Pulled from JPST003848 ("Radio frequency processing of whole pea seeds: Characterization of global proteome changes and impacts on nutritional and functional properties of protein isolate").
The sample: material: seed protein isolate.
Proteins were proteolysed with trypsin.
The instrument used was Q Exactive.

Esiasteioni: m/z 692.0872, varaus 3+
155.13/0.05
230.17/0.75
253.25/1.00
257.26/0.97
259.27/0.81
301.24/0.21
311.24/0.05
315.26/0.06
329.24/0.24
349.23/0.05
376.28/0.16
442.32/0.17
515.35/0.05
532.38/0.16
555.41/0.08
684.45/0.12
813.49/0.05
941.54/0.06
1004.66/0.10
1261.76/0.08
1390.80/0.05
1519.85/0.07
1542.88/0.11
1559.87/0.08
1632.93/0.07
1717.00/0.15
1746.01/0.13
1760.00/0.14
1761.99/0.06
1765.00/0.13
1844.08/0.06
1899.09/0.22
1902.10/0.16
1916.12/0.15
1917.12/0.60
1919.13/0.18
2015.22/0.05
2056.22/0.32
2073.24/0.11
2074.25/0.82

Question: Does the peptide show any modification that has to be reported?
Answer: Yes, list a TMT 6/10/11-plex tag on the N-terminus, a TMT 6/10/11-plex tag on K8 and a TMT 6/10/11-plex tag on K11.

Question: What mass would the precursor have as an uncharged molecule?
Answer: Multiplying (m/z − 1.00728) by 3 gives a neutral mass of 2073.240 Da.

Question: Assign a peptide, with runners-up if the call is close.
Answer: [+229.1629]-VLLEEQEK[+229.1629]DRK[+229.1629]
Confidence: 0.99

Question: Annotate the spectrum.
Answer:
m/z 376.28: y1+
m/z 532.38: y2+
m/z 1004.66: y4+
m/z 1261.76: y6+
m/z 1390.80: y7+
m/z 1519.85: y8+
m/z 1632.93: y9+
m/z 1746.01: y10+
m/z 329.24: b1+
m/z 442.32: b2+
m/z 555.41: b3+
m/z 684.45: b4+
m/z 813.49: b5+
m/z 941.54: b6+
m/z 1542.88: b9+
m/z 515.35: y2-NH3+
m/z 301.24: a1+
m/z 2074.25: p+
m/z 230.17: tag ion